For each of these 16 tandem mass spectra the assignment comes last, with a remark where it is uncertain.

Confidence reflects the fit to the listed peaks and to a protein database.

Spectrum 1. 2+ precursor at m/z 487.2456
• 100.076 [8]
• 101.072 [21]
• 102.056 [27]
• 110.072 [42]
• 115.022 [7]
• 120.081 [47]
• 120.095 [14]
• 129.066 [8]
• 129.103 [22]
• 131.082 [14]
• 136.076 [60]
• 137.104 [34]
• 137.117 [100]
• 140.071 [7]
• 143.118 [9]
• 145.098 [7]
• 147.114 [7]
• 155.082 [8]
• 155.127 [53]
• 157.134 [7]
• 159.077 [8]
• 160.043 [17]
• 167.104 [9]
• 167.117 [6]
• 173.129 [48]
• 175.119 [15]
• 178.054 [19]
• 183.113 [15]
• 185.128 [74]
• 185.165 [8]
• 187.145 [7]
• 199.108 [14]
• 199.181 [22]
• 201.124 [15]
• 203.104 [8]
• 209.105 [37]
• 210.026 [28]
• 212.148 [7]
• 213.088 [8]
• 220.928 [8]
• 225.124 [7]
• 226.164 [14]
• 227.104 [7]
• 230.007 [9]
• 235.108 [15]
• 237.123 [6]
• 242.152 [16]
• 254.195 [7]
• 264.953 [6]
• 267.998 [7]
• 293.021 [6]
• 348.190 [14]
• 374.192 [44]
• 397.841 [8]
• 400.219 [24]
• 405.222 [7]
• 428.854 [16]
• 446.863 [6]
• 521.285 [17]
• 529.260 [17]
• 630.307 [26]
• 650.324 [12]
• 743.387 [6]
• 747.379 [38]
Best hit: ETITESAGR(+10) - confident
Formula: C32[13C]6H66N8[15N]4O17; Mass error: +1.5 ppm; Protein: Calcium load-activated calcium channel (TMCO1, Q9UM00)
Ions assigned: 102.056 = a1 | 167.117 = y1-H2O | 185.128 = y1 | 203.104 = a2 | 213.088 = b2-H2O | 225.124 = y2-NH3 | 242.152 = y2 | 400.219 = y4 | 529.260 = y5 | 630.307 = y6 | 743.387 = y7

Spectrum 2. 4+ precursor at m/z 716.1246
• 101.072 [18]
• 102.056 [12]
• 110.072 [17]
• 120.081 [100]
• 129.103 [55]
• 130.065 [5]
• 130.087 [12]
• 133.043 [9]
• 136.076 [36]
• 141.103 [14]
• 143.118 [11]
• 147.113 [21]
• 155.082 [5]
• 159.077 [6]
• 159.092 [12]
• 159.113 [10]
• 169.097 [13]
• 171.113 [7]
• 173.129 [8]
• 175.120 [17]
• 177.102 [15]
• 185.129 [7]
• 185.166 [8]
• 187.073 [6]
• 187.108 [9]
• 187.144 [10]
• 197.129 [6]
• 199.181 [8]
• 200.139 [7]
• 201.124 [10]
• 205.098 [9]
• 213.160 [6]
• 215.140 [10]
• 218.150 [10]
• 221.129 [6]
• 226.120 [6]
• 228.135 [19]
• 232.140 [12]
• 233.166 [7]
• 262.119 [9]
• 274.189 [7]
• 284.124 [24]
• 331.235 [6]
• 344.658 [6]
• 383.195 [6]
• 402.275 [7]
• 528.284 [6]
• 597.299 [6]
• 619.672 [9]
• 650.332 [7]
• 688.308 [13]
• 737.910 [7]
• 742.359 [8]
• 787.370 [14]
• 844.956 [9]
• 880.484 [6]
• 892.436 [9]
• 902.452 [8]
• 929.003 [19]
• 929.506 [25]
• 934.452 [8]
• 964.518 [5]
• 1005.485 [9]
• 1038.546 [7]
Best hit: KLGN(deam)NC(cam)VFAPADVTSEKDVQTALALAK - tentative; or KLGNN(deam)C(cam)VFAPADVTSEKDVQTALALAK - tentative
The doubt is over which residue is modified.
Protein: 3-hydroxyacyl-CoA dehydrogenase type-2 (HSD17B10, Q99714)
Ions assigned, taking the likeliest candidate: 101.072 = immonium Q | 102.056 = immonium E | 120.081 = immonium F | 129.103 = y1-H2O | 130.087 = y1-NH3 | 133.043 = immonium C(cam) | 141.103 = b3-H2O^2+ | 147.113 = y1 | 200.139 = y2-H2O | 201.124 = y2-NH3 | 218.150 = y2 | 284.124 = internal PAD | 331.235 = y3 | 344.658 = b6^2+ | 383.195 = internal PADV | 402.275 = y4 | 528.284 = b5 | 619.672 = y18^3+ | 688.308 = b6 | 737.910 = y14^2+ | 787.370 = b7 | 844.956 = y16^2+ | 880.484 = y17^2+ | 929.003 = y18^2+ | 929.506 = y18^2+ M+1 | 934.452 = b8 | 964.518 = y19^2+ | 1005.485 = b9

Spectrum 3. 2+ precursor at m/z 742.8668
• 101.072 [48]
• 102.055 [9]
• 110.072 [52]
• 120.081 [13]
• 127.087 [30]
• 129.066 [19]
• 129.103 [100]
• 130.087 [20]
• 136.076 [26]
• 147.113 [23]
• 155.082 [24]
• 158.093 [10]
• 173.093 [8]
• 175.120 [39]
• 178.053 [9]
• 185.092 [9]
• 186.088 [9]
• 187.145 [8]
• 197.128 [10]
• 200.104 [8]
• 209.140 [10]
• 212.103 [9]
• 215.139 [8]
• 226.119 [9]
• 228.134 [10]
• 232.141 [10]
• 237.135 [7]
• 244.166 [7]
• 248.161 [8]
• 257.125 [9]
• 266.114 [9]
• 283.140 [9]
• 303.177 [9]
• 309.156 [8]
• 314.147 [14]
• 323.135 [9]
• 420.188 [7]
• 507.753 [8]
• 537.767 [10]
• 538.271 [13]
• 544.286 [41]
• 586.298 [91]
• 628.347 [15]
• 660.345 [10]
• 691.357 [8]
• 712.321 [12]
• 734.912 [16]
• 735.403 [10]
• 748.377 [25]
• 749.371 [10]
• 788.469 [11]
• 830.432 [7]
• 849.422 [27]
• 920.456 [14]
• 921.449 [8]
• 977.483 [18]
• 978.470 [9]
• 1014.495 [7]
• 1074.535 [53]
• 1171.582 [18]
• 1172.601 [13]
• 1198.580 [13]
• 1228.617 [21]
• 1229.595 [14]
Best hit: GAQGPPGATGFP(ox)GAAGR - leaning
Ions assigned: 101.072 = a2 | 120.081 = immonium F | 127.087 = internal GP-CO | 129.066 = b2 | 155.082 = internal GP | 158.093 = y1-NH3 | 173.093 = internal AT | 175.120 = y1 | 186.088 = internal QG | 200.104 = internal AQ | 226.119 = internal PGA | 232.141 = y2 | 257.125 = b3 | 283.140 = internal QGP | 303.177 = y3 | 309.156 = internal GPPG | 314.147 = b4 | 537.767 = y12^2+ | 544.286 = y6 | 586.298 = y13^2+ | 691.357 = y7 | 748.377 = y8 | 849.422 = y9 | 920.456 = y10 | 977.483 = y11 | 1074.535 = y12 | 1171.582 = y13 | 1228.617 = y14

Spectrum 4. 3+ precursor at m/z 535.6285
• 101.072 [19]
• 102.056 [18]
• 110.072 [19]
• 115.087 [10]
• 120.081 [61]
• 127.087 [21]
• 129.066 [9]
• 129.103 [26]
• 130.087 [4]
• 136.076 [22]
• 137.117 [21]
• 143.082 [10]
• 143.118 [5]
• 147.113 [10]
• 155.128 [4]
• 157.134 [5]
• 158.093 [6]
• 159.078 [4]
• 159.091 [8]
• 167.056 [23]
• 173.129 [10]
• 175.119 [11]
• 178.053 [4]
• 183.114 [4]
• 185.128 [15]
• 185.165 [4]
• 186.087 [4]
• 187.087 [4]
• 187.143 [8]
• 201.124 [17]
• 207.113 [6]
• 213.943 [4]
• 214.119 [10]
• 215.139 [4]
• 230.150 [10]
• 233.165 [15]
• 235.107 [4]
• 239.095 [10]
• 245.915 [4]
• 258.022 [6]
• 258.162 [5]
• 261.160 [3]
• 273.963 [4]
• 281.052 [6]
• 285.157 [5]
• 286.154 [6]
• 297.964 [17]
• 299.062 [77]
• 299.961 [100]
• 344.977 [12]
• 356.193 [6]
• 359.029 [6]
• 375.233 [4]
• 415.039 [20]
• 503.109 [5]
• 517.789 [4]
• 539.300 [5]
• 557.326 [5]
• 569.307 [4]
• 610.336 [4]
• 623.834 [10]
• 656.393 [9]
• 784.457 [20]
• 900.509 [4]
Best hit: AAAAAAAAAAAAAAAGAGAGAK(+8) - tentative
Ions assigned: 115.087 = a2 | 137.117 = y1-H2O | 143.082 = b2 | 155.128 = y1 | 214.119 = b3 | 285.157 = b4 | 356.193 = b5 | 539.300 = y7 | 569.307 = b8 | 610.336 = y8

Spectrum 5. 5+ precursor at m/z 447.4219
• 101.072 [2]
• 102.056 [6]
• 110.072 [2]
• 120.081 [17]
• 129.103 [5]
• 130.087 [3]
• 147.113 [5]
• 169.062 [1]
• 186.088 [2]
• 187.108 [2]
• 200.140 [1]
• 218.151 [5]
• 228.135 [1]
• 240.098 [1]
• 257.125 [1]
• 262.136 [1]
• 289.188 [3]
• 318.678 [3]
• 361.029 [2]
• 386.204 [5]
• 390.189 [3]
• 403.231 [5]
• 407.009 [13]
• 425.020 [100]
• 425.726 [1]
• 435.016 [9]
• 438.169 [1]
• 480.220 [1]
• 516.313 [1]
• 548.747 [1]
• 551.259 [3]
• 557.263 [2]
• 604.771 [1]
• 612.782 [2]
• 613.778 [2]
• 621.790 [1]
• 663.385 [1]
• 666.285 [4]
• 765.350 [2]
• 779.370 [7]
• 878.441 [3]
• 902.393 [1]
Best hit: LGEHNIDVLEGNEQFINAAK with a sodium ion in place of a proton (+21.982 Da); the site is not settled - fairly confident
Protein: Trypsin (P00761)
Ions assigned: 101.072 = immonium Q | 102.056 = immonium E | 110.072 = immonium H | 120.081 = immonium F | 129.103 = y1-H2O | 130.087 = y1-NH3 | 147.113 = y1 | 200.140 = y2-H2O | 218.151 = y2 | 257.125 = internal NAA | 289.188 = y3 | 386.204 = y4-NH3 | 390.189 = b7^2+ | 403.231 = y4 | 480.220 = internal HNID | 516.313 = y5 | 551.259 = b5 | 612.782 = y11-H2O^2+ | 621.790 = y11^2+ | 663.385 = y6 | 779.370 = b7 | 878.441 = b8

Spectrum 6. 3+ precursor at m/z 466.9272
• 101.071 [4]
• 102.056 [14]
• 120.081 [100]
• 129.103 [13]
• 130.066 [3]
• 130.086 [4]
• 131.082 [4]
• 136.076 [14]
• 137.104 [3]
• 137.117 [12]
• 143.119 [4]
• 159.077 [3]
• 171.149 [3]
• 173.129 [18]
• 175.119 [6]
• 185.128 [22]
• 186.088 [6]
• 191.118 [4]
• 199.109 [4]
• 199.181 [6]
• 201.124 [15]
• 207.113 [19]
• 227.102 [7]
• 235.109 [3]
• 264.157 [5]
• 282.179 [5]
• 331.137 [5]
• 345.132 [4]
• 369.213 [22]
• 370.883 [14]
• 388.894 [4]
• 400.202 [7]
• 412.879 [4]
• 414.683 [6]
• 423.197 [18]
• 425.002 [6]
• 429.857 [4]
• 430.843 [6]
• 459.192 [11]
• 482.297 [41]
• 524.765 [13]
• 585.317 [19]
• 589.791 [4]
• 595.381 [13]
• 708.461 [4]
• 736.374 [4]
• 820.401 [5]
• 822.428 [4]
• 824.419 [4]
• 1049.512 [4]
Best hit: ASGQAFELILSPR(+10) - confident
Formula: C56[13C]6H101N13[15N]4O19; Mass error: +4.0 ppm; Protein: Stathmin (STMN1, P16949)
Ions assigned: 101.071 = immonium Q | 102.056 = immonium E | 120.081 = immonium F | 131.082 = a2 | 159.077 = b2 | 173.129 = internal LS-CO | 185.128 = y1 | 186.088 = internal GQ | 201.124 = internal LS | 282.179 = y2 | 369.213 = y3 | 482.297 = y4 | 595.381 = y5 | 708.461 = y6

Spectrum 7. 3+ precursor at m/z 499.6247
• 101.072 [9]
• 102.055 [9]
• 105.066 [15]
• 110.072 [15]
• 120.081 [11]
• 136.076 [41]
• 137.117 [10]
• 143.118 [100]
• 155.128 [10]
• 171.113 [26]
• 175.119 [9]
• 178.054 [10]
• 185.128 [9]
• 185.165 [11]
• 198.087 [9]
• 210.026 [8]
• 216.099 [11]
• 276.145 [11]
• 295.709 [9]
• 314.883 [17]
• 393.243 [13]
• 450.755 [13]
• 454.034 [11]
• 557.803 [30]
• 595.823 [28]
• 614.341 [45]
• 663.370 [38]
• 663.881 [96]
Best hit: AVVIVDDR(+10)GR(+10)PSGK(+8) - fairly confident
Formula: C44[13C]18H109N11[15N]10O20; Mass error: +3.8 ppm; Protein: Non-POU domain-containing octamer-binding protein (NONO, Q15233)
Ions assigned: 137.117 = y1-H2O | 143.118 = a2 | 155.128 = y1 | 171.113 = b2 | 393.243 = y7^2+ | 450.755 = y8^2+ | 557.803 = y10^2+ | 614.341 = y11^2+ | 663.370 = b13-NH3^2+ | 663.881 = y12^2+

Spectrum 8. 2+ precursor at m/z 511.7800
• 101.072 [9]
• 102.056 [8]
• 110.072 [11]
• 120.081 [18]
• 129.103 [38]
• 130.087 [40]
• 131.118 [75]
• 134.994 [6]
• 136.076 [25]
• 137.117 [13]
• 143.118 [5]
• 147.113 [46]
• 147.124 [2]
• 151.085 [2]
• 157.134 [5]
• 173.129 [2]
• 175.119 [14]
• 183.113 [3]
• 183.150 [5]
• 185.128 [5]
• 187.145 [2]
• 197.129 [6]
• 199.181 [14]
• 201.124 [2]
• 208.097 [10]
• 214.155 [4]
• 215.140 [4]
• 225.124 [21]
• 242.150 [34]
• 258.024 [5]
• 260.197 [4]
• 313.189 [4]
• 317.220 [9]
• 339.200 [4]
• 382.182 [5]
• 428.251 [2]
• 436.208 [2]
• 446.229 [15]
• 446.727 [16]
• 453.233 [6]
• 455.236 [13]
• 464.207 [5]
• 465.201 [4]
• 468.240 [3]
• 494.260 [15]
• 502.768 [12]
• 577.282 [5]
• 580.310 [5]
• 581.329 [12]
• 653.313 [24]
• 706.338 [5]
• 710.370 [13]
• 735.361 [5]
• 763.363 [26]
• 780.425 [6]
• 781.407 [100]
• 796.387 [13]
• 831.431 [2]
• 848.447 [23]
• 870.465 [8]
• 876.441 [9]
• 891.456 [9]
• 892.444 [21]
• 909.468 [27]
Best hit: LQAEIEGLK and a sodium ion in place of a proton (+21.982 Da), position not fixed by the fragments - fairly confident
Protein: Keratin, type II cytoskeletal 8 (KRT8, P05787)
Ions assigned: 101.072 = immonium Q | 102.056 = immonium E | 129.103 = y1-H2O | 130.087 = y1-NH3 | 147.113 = y1 | 214.155 = a2 | 225.124 = b2-NH3 | 242.150 = b2 | 260.197 = y2 | 313.189 = b3 | 317.220 = y3 | 446.229 = y8-H2O^2+ | 446.727 = y8-NH3^2+ | 455.236 = y8^2+ | 468.240 = y4 | 502.768 = parent-H2O^2+ | 581.329 = y5 | 706.338 = b6 | 710.370 = y6 | 735.361 = a7 | 763.363 = b7 | 781.407 = y7 | 848.447 = a8 | 876.441 = b8 | 891.456 = y8-H2O | 892.444 = y8-NH3 | 909.468 = y8

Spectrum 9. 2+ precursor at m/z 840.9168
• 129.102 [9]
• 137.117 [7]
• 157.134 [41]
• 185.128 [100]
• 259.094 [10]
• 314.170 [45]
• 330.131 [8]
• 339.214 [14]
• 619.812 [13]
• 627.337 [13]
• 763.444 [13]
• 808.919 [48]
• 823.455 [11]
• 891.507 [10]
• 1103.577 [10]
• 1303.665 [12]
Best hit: ALEEAM(ox)EQK(+8)AELER(+10) - fairly confident
Formula: C56[13C]12H115N13[15N]6O27S; Mass error: +2.1 ppm; Protein: Myosin-9 (MYH9, P35579)
Ions assigned: 157.134 = a2 | 185.128 = b2 | 259.094 = internal EE | 314.170 = b3 | 330.131 = internal EEA | 619.812 = y10^2+ | 627.337 = y5 | 763.444 = y6 | 808.919 = parent-CH4SO^2+ | 891.507 = y7 | 1103.577 = y9-CH4SO | 1303.665 = y11-CH4SO

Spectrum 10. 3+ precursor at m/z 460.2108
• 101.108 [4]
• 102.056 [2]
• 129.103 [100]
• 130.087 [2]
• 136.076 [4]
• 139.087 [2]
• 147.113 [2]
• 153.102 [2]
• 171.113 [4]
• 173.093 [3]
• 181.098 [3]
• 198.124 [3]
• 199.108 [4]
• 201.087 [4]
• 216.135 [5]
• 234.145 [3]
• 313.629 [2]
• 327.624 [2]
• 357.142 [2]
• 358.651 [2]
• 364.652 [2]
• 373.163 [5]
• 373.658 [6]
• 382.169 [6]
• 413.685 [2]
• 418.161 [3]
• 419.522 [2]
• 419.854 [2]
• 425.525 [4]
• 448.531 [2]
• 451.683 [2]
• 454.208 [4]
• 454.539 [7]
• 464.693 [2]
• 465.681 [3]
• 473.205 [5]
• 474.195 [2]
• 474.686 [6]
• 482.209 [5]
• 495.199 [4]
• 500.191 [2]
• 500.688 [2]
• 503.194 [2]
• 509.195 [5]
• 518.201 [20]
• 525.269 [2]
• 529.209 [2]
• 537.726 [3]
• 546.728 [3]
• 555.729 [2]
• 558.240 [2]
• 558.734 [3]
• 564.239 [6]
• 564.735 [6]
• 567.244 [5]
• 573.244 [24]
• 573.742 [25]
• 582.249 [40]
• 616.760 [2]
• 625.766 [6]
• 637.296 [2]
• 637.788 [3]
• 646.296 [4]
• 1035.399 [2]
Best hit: SKAEAESLYQSK, carrying a calcium ion in place of two protons (+37.947 Da) at an undetermined site - fairly confident
Protein: Keratin, type II cytoskeletal 1 (KRT1, P04264)
Ions assigned: 101.108 = immonium K | 102.056 = immonium E | 129.103 = y1-H2O | 130.087 = y1-NH3 | 136.076 = immonium Y | 147.113 = y1 | 173.093 = y3-NH3^2+ | 198.124 = b2-H2O | 199.108 = b2-NH3 | 216.135 = b2 | 234.145 = y2 | 327.624 = b6^2+ | 454.208 = parent-H2O^3+ | 454.539 = parent-NH3^3+ | 525.269 = y4 | 537.726 = y9-H2O^2+ | 546.728 = y9^2+ | 564.239 = b10-H2O^2+ | 564.735 = b10-NH3^2+ | 573.244 = b10^2+ | 573.742 = b10^2+ M+1 | 582.249 = y10^2+ | 616.760 = b11^2+ | 637.296 = y11-H2O^2+ | 637.788 = y11-NH3^2+ | 646.296 = y11^2+

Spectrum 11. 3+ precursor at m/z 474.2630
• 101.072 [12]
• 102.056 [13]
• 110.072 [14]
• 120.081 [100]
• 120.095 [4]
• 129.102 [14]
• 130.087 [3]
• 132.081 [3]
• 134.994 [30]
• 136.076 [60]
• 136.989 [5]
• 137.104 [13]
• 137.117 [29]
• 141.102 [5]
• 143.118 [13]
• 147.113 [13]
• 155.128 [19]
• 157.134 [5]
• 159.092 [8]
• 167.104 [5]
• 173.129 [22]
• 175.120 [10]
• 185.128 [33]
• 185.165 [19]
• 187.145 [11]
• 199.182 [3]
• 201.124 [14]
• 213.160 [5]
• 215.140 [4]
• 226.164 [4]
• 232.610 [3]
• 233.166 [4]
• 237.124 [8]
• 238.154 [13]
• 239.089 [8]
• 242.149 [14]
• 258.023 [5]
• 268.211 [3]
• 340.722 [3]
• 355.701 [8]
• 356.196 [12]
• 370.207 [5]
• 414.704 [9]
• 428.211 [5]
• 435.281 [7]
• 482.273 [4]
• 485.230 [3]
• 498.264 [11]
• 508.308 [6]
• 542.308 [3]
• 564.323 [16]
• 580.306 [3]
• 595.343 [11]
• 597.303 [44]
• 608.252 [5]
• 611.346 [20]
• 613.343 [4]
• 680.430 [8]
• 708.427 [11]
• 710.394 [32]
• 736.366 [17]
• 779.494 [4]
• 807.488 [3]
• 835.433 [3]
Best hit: R(+10)APFDLFENR(+10)K(+8) - confident
Formula: C45[13C]18H97N9[15N]10O17; Mass error: +3.8 ppm; Protein: Heat shock protein HSP 90-alpha (HSP90AA1, P07900)
Ions assigned: 102.056 = immonium E | 120.081 = immonium F | 137.117 = y1-H2O | 155.128 = y1 | 238.154 = b2 | 355.701 = b6^2+ | 356.196 = y5^2+ | 435.281 = y3 | 482.273 = b4 | 485.230 = b8-NH3^2+ | 564.323 = y4 | 597.303 = b5 | 710.394 = b6

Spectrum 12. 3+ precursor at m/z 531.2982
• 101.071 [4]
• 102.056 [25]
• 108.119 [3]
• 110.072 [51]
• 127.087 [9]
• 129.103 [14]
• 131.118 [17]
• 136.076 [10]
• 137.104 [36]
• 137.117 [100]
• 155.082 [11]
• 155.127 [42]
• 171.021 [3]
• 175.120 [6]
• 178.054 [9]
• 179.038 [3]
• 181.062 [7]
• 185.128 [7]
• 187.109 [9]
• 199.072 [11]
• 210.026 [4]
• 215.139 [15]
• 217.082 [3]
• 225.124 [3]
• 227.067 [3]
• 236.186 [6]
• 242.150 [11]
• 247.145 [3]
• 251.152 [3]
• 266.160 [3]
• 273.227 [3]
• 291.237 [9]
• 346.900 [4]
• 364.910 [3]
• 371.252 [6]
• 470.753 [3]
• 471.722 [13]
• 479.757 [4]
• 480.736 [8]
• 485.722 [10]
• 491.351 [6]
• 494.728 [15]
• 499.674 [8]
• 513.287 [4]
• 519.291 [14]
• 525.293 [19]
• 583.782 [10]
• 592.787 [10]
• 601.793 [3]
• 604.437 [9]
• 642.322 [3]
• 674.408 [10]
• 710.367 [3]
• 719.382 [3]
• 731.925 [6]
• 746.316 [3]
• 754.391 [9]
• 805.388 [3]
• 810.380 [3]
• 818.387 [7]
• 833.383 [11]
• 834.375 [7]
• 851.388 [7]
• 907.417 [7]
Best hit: EDSQR(+10)PGAHLTVK(+8)K(+8) - confident
Formula: C48[13C]18H112N14[15N]8O22; Mass error: +2.5 ppm
Ions assigned: 101.071 = immonium Q | 102.056 = a1 | 110.072 = immonium H | 137.117 = y1-H2O | 155.127 = y1 | 217.082 = a2 | 227.067 = b2-H2O | 273.227 = y2-H2O | 291.237 = y2 | 371.252 = y6^2+ | 485.722 = b9-H2O^2+ | 491.351 = y4 | 494.728 = b9^2+ | 525.293 = parent-H2O^3+ | 592.787 = b11-H2O^2+ | 601.793 = b11^2+ | 604.437 = y5 | 642.322 = b12-H2O^2+ | 674.408 = y12^2+ | 719.382 = b13^2+ | 731.925 = y13^2+ | 833.383 = b8-H2O | 851.388 = b8

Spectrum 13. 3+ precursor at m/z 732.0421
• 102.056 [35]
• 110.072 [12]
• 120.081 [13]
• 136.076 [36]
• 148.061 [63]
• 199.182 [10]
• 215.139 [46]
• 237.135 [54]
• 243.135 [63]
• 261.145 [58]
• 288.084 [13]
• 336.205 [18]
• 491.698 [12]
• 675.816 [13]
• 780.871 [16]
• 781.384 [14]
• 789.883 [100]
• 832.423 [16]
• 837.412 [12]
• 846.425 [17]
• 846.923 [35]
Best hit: VHVTK(+8)DM(ox)TLEGDDLILEIE - fairly confident
Formula: C88[13C]6H156N20[15N]2O35S; Mass error: +3.6 ppm; Protein: Pyruvate carboxylase, mitochondrial (PC, P11498)
Ions assigned: 102.056 = immonium E | 110.072 = immonium H | 148.061 = y1 | 215.139 = internal TL | 237.135 = b2 | 243.135 = y2-H2O | 261.145 = y2 | 288.084 = internal GDD | 336.205 = b3 | 780.871 = b14-H2O^2+ | 789.883 = b14^2+ | 846.425 = b15^2+

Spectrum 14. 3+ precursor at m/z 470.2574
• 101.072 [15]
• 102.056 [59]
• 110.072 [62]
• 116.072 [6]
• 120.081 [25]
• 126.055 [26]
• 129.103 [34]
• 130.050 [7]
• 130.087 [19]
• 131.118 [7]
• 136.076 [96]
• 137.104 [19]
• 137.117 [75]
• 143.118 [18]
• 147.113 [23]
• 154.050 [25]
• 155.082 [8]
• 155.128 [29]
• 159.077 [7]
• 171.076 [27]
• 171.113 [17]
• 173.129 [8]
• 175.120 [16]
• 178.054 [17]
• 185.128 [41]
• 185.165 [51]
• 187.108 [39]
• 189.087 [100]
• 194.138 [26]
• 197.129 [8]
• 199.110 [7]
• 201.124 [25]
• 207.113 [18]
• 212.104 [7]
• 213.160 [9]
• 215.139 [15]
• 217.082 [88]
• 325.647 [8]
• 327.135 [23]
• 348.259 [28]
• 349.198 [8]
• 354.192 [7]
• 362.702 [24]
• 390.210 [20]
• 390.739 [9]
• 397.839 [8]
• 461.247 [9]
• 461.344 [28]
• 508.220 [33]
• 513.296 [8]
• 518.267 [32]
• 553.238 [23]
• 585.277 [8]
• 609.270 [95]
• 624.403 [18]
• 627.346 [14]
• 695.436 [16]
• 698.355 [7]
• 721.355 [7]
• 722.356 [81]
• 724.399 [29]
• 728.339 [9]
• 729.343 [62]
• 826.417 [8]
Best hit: M(ox)K(+8)ETAEAYLGK(+8)K(+8) - leaning
Ions assigned: 102.056 = immonium E | 136.076 = immonium Y | 137.117 = y1-H2O | 155.128 = y1 | 348.259 = y3 | 349.198 = b3-CH4SO | 461.344 = y4 | 585.277 = b5 | 624.403 = y5 | 695.436 = y6

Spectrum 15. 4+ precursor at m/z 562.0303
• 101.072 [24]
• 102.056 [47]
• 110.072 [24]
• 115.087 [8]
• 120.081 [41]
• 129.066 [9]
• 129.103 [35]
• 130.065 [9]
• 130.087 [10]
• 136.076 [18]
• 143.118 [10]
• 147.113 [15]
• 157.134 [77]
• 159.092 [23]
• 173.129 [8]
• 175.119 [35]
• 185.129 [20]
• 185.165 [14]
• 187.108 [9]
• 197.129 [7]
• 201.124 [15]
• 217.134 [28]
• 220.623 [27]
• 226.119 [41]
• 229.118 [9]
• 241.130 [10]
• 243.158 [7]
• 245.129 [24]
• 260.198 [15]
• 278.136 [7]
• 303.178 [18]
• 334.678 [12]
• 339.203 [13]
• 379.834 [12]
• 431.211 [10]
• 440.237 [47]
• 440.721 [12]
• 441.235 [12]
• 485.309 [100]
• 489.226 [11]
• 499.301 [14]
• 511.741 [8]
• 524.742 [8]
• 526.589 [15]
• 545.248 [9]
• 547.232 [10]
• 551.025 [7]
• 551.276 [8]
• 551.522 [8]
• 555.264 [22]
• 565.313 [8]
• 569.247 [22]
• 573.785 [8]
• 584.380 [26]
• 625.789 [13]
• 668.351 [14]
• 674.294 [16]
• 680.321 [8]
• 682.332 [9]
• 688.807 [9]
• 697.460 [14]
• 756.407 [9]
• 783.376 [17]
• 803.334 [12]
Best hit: TRLQQELDDLLVDLDHQR and a calcium ion in place of two protons (+37.947 Da), position not fixed by the fragments - fairly confident
Protein: Myosin-9 (MYH9, P35579)
Ions assigned: 101.072 = immonium Q | 102.056 = immonium E | 110.072 = immonium H | 175.119 = y1 | 220.623 = y3^2+ | 241.130 = b2-NH3 | 278.136 = y4^2+ | 303.178 = y2 | 334.678 = y5^2+ | 440.237 = y3 | 499.301 = b4 | 555.264 = y4 | 569.247 = b9^2+ | 625.789 = b10^2+ | 668.351 = y5 | 682.332 = b11^2+ | 688.807 = y11^2+ | 756.407 = b6 | 783.376 = y6

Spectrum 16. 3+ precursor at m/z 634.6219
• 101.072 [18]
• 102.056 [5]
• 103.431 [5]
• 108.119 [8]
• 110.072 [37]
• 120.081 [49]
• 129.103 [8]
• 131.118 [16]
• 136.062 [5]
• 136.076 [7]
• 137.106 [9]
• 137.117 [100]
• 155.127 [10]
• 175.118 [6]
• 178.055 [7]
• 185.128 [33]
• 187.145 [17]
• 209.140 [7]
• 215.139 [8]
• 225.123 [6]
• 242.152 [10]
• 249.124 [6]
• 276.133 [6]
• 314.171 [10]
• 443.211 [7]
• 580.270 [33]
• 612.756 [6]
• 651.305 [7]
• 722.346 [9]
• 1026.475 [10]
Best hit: K(+8)FEEFQTDM(ox)AAHEER(+10) - fairly confident
Formula: C68[13C]12H118N16[15N]6O29S; Mass error: +3.1 ppm; Protein: Spectrin alpha chain, non-erythrocytic 1 (SPTAN1, Q13813)
Ions assigned: 101.072 = immonium Q | 102.056 = immonium E | 110.072 = immonium H | 120.081 = immonium F | 185.128 = y1 | 314.171 = y2 | 443.211 = y3 | 580.270 = y4 | 651.305 = y5 | 722.346 = y6

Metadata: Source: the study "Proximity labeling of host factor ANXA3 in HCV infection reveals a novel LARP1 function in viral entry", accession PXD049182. Recorded for this sample: organism: Homo sapiens; hepatitis C virus; strain: Huh7.5; material: cell lysate streptavidin pull-down; extract: biotinylated proteins, streptavidin enrichment, in-gel trypsin digest. The proteins underwent trypsin digestion. Instrument: Q Exactive (fragmentation by HCD).